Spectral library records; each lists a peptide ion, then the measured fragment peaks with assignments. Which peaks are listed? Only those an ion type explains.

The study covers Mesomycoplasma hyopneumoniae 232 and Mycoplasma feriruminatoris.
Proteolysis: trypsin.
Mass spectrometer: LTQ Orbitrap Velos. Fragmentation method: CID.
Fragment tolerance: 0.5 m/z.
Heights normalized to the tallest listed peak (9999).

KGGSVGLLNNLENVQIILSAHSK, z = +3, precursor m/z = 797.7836
371.24;835 = y3
429.31;831 = b5
442.25;831 = y4
470.68;854 = b10++
527.46;1021 = b11++
529.17;4182 = y5
599.38;2440 = b7
600.44;861 = b7 13C
605.39;1088 = y11++
624.38;850 = y6-H2O
642.35;5014 = y6
643.39;1156 = y6 13C
649.16;1346 = b13++ or y18-H2O+++
698.47;6650 = b14++
712.46;2185 = b8
753.63;3152 = b15-H2O++
755.45;9999 = y7
756.37;2905 = y7 13C
762.73;1245 = b15++
826.50;1250 = b9
868.52;7695 = y8
869.63;3281 = y8 13C
897.11;1278 = y16++
940.49;1875 = b10
941.61;948 = b10 13C
978.60;894 = y9-H2O
979.58;2363 = y9-NH3
996.57;9135 = y9
997.66;2995 = y9 13C
1053.66;1236 = b11
1054.69;1003 = b11 13C
1079.85;868 = b21++
1095.67;1567 = y10
1132.33;1514 = y22++
1182.61;1695 = b12
1183.76;1091 = b12 13C
1209.72;2079 = y11
1296.83;1492 = b13
1338.77;1548 = y12
1395.81;1161 = b14
1396.93;898 = b14 13C
Estimated confidence: near certain

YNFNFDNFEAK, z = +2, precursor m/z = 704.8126
218.10;678 = y2
261.03;1050 = b2-NH3
278.07;3610 = b2
329.12;985 = y3-H2O
347.14;980 = y3
408.22;792 = b3-NH3
425.09;1476 = b3
477.27;1236 = y4-NH3
494.25;1990 = y4
522.20;1752 = b4-NH3
523.33;732 = b4-NH3 13C
539.27;953 = b4
608.29;3652 = y5
669.19;2462 = b5-NH3
670.33;965 = b5-NH3 13C
723.34;8798 = y6
724.35;2832 = y6 13C
784.29;770 = b6-NH3
801.34;829 = b6
870.44;9999 = y7
871.38;3647 = y7 13C
967.40;973 = y8-NH3
984.42;9638 = y8
985.46;4499 = y8 13C
1114.50;1144 = y9-NH3
1131.55;9540 = y9
1132.52;5932 = y9 13C
1174.50;933 = b9-NH3
1245.64;809 = y10
1262.58;710 = b10
Estimated confidence: near certain

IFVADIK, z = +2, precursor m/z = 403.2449
120.02;374 = immonium F
129.10;124 = y1-H2O
233.10;3520 = a2
260.13;1925 = y2
261.10;3215 = b2
346.59;732 = y6++
360.22;476 = b3
375.22;303 = y3
446.25;1163 = y4
447.17;269 = y4 13C
545.31;9999 = y5
546.28;2798 = b5
547.34;316 = b5 13C
692.37;1783 = y6
693.35;384 = y6 13C
Estimated confidence: near certain